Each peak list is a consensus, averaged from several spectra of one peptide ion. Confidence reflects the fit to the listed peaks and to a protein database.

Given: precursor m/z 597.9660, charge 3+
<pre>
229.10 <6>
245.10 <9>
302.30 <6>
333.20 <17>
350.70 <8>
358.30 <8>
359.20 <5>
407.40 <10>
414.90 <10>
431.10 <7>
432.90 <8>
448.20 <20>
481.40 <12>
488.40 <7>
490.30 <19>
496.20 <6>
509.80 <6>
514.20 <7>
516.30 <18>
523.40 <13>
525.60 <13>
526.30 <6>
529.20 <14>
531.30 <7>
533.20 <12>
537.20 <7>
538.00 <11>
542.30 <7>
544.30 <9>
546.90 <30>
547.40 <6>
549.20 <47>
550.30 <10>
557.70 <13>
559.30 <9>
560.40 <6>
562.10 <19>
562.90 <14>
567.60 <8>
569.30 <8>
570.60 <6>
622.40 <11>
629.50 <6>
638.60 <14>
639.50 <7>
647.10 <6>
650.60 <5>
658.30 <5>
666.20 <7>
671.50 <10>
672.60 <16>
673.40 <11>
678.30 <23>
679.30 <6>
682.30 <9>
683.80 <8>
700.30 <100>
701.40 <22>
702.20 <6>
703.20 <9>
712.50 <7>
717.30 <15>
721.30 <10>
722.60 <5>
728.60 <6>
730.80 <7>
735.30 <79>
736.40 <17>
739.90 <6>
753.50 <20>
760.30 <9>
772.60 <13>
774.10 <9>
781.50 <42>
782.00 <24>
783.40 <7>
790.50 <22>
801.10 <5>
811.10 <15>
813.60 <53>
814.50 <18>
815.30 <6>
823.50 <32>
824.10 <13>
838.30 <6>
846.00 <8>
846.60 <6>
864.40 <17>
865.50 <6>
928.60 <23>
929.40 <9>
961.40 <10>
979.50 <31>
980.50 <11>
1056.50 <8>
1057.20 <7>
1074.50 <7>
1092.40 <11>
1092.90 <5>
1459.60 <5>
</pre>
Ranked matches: {"VLGVM[+15.9949]ALLDEGETDWK": 0.99}
Modifications: oxidation on M5; Bonds covered: 12 of 15; Protein's organism: Schizosaccharomyces pombe; Order taken from the database: V1-L2, G3-V4, A6-L7
Assigned peaks:
700.30: b7
735.30: y6
813.60: b8
549.20: y4
781.50: y14-H2O 2+
823.50: b15 2+
979.50: y8
546.90: y9 2+
678.30: y5
928.60: b9
701.40: b7 isotope
790.50: y14 2+
448.20: y3
490.30: y8 2+
516.30: b5
814.50: b8 isotope
333.20: y2
736.40: y6 isotope
864.40: y7
717.30: y6-H2O
529.20: b10 2+
557.70: b11 2+
481.40: y8-H2O 2+
622.40: b12 2+
1092.40: y9
980.50: y8 isotope
961.40: y8-H2O
407.40: b8 2+
550.30: y4 isotope
559.30: a6
929.40: b9 isotope
569.30: b6-H2O
712.50: y12 2+
1074.50: y9-H2O
531.30: y4-H2O
865.50: y7 isotope
679.30: y5 isotope
1459.60: b14

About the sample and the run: Sample source (organism): Schizosaccharomyces pombe. Fragmentation method: CID. Low-resolution MS/MS; allow 0.5 m/z on fragment masses.